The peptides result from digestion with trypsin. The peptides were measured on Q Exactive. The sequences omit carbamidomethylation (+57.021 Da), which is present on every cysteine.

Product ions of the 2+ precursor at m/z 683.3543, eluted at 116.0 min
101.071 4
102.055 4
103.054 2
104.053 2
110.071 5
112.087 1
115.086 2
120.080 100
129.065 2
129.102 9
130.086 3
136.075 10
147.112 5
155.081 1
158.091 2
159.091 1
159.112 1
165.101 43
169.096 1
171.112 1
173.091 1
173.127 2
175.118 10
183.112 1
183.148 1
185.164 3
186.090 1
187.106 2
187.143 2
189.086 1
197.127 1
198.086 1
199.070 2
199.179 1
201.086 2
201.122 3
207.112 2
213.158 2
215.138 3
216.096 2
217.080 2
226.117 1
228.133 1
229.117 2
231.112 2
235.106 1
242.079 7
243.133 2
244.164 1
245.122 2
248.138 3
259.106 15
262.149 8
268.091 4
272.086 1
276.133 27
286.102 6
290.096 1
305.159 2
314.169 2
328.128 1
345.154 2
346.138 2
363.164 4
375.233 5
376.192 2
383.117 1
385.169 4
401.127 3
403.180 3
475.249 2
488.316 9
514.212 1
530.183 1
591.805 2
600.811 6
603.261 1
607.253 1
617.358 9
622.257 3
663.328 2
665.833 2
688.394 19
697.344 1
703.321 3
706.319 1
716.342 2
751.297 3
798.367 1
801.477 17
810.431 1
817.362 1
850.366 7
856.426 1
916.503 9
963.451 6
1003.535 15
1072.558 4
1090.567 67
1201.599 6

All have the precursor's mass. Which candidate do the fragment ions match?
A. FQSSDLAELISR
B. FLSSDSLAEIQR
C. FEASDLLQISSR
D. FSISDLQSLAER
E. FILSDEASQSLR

The answer is A, FQSSDLAELISR.

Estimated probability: 99%
Marked peaks: 175.118 y1, 262.149 y2, 375.233 y3, 488.316 y4, 617.358 y5, 688.394 y6, 801.477 y7, 916.503 y8, 1003.535 y9, 1090.567 y10, 276.133 b2, 363.164 b3, 158.091 y1-NH3, 245.122 y2-NH3, 1072.558 y10-H2O, 1201.599 y11-NH3, 600.811 y11-H2O²⁺, 259.106 b2-NH3, 345.154 b3-H2O, 346.138 b3-NH3, 248.138 a2, 173.091 int. AE-CO, 173.127 int. IS-CO, 183.112 int. IS-H2O, 198.086 int. QS-H2O, 201.086 int. AE, 201.122 int. IS, 215.138 int. EL-CO, 216.096 int. QS, 229.117 int. DL, 243.133 int. EL, 272.086 int. SSD-H2O, 290.096 int. SSD, 314.169 int. LAE, 403.180 int. SSDL, 101.071 immonium Q, 102.055 immonium E, 112.087 immonium R-NH3, 120.080 immonium F